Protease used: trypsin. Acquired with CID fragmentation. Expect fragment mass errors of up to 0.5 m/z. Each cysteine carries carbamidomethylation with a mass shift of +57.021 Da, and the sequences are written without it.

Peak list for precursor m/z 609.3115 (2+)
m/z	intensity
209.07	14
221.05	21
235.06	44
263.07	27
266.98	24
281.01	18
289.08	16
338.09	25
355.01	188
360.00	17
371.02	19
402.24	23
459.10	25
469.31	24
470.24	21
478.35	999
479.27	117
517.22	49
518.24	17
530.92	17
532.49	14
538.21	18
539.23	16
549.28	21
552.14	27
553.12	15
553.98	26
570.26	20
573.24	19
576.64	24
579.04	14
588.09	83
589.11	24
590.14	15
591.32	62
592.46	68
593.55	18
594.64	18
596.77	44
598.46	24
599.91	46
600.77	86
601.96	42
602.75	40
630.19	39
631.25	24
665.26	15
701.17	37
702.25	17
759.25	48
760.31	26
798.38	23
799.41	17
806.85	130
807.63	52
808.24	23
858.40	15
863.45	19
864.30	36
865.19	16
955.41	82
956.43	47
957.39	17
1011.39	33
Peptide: DFPVELDLNR
Estimated probability: 99%
Modified residues: none; Monoisotopic mass: 1216.6088 Da; Order taken from the database: D1-F2, P3-V4, N9-R10
Interpreted peaks:
ion	m/z
a2	235.06
b2	263.07
y2	289.08
y3	402.24
b4	459.10
y8++	478.35
y4	517.22
y4 iso1	518.24
b5	588.09
b5 iso1	589.11
y5	630.19
b6	701.17
b6 iso1	702.25
y6	759.25
y6 iso1	760.31
b7-H2O	798.38
y8	955.41
y8 iso1	956.43